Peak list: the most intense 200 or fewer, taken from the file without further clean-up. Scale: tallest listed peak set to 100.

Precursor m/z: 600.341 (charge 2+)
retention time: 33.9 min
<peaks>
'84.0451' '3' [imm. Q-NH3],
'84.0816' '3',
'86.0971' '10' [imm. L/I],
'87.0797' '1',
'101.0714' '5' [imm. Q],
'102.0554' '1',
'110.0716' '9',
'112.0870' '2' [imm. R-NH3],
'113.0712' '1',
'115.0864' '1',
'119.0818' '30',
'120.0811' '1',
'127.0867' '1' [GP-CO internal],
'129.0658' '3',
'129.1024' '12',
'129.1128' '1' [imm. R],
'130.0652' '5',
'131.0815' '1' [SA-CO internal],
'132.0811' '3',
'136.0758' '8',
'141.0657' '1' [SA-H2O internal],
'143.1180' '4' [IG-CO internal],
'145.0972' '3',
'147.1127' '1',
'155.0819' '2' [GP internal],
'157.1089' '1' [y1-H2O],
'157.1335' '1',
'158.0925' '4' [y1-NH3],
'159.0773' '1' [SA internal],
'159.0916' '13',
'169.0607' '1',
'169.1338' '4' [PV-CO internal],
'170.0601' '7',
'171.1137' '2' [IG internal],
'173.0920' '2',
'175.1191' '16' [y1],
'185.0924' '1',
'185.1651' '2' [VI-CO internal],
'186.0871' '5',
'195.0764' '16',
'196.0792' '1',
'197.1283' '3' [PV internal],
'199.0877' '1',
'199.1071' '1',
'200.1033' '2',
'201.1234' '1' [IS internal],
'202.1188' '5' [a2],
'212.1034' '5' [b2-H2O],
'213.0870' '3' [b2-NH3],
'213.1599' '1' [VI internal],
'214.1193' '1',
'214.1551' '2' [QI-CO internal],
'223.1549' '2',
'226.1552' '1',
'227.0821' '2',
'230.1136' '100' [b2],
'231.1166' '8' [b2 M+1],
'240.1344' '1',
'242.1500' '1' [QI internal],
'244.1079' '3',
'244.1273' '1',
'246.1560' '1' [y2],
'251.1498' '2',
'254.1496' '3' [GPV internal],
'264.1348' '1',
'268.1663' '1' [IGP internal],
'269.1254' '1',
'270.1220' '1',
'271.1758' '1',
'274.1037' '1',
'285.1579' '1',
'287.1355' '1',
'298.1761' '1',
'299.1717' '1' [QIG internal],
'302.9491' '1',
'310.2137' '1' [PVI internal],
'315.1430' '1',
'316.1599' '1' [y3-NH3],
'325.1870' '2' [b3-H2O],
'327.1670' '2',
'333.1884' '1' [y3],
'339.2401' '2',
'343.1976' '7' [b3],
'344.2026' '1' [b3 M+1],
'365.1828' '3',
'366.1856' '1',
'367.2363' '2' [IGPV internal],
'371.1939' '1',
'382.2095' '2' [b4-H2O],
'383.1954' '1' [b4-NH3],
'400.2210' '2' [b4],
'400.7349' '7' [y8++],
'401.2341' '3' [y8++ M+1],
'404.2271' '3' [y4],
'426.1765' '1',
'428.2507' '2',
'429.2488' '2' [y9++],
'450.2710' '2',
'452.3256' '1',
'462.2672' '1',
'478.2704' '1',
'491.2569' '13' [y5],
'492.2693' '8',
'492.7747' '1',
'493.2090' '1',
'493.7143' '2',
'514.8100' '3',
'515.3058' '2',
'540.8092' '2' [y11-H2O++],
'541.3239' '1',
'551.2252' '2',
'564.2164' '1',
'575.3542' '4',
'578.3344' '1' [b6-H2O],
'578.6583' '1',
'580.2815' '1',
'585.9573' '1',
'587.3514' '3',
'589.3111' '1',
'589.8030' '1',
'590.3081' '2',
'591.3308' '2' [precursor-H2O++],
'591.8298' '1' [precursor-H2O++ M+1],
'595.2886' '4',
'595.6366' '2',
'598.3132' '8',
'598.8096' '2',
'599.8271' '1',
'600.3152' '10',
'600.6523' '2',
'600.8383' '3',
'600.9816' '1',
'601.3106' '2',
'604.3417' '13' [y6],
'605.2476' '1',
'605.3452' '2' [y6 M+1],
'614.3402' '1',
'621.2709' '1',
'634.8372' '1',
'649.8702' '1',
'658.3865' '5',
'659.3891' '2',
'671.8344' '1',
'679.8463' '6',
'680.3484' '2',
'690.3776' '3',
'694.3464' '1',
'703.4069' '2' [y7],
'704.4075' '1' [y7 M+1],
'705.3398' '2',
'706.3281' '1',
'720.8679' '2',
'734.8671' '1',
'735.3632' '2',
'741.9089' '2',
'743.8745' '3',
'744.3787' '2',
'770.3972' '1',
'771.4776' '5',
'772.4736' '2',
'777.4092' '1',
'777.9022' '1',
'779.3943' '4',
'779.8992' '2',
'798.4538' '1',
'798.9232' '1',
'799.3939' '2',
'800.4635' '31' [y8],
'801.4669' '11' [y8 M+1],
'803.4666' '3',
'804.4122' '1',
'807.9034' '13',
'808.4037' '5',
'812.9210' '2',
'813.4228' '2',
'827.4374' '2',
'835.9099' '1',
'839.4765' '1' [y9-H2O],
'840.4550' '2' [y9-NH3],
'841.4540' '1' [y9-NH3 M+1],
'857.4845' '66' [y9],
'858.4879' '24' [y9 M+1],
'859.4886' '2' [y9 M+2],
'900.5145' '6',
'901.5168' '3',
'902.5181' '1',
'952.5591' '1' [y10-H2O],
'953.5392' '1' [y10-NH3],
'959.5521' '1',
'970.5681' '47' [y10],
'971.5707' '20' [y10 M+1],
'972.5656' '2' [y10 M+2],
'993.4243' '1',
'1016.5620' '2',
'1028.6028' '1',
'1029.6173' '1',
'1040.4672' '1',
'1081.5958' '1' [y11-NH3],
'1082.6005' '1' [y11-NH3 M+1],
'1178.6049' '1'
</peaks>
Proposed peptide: TQIGPVISASAR - 0.99
Theoretical neutral mass: 1198.6670 Da
Matched intensity: 58%
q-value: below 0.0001
Protein match: Aldehyde dehydrogenase (FRAAL5273, Q0RF45)
Location: 342-353
Residues the ladder does not order: T1-Q2
Probable second peptide in the scan: WGAQYPDRHDLSSLR [z=3] - 244.11 b2; 315.14 b3; 462.27 y4; 575.35 y5; 690.38 y6; 827.44 y7

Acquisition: The analysed material came from Frankia alni ACN14a. Digestion was done with trypsin. The data come from Q Exactive.